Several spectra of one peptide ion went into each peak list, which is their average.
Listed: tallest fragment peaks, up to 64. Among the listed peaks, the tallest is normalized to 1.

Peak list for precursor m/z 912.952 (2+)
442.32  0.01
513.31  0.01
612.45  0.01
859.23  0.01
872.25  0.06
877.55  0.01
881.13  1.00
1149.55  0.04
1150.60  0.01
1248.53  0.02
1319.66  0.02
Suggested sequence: (tmt)-M(ox)EAVGSQSGATAESVR - 90%
Formula: C70[13C]4H126N21[15N]O29S; Theoretical neutral mass: 1823.8886 Da; Stretches of unproven order: M1-E2, A3-V4, G5-R16
Fragment annotation:
* 1149.55 = y12
* 1319.66 = y14
* 1150.60 = y12 M+1

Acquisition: Source organism: Zea mays. Fragmentation method: CID. Expect fragment mass errors of up to 0.5 m/z.